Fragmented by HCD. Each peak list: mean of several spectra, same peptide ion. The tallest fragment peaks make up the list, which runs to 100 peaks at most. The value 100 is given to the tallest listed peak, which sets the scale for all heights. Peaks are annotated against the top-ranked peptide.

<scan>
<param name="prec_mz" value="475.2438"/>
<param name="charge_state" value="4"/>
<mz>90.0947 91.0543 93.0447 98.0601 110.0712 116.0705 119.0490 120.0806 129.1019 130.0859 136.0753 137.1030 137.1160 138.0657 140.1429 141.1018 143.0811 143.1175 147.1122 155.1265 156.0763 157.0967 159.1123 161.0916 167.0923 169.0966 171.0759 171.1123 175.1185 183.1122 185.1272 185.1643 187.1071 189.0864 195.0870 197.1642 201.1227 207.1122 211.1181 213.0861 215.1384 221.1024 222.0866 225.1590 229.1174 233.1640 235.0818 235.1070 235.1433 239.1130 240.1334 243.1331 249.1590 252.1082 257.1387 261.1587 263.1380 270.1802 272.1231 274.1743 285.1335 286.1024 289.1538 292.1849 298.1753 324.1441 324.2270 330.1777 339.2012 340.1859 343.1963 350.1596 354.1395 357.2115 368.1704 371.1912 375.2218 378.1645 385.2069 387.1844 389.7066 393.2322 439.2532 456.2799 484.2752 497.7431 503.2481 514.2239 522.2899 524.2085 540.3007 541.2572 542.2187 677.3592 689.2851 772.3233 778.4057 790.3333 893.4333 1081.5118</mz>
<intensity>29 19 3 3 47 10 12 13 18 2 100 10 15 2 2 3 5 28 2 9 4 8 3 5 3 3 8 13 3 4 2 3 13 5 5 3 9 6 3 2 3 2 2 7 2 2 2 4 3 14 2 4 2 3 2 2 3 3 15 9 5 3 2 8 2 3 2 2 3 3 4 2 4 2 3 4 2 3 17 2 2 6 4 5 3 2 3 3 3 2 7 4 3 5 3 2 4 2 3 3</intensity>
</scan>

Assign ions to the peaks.
  155.13 y1 +K(+8)
  292.18 y2 +H
  393.23 y3 +T
  540.30 y4 +F
  677.36 y5 +H
  778.41 y6 +T
  389.71 y6(2+)
  893.43 y7 +D
  497.74 y8(2+) +T
  1081.51 y9 +S
  541.26 y9(2+)
  171.11 b2 +LG
  270.18 b3 +V
  385.21 b4 +D
  484.28 b5 +V
  137.12 y1-18
  274.17 y2-18
  375.22 y3-18
  522.29 y4-18
  330.18 y5-18(2+)
  143.12 a2
  357.21 a4
  456.28 a5
  129.10 GV-28 internal
  157.10 GV internal
  159.11 VS-28 internal
  161.09 ST-28 internal
  169.10 VS-18 internal
  171.08 ST-18 internal
  187.11 VS internal
  189.09 ST internal
  207.11 YA-28 internal
  211.12 TH-28 internal
  221.10 TH-18 internal
  235.11 YA internal
  235.14 VY-28 internal
  239.11 TH internal
  257.14 HF-28 internal
  263.14 VY internal
  272.12 GVD internal
  285.13 HF internal
  354.14 DTH internal
  371.19 GVDV internal
  378.16 DVY internal
  110.07 imm H
  120.08 imm F
  136.08 imm Y

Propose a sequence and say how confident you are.
LGVDVYAVSTDTHFTHK(+8), probability 0.99

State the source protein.
Alkyl hydroperoxide reductase C (ahpC, P0AE08), residues 64 to 80.

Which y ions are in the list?
y1, y2, y3, y4, y5, y6, y7, y8 and y9.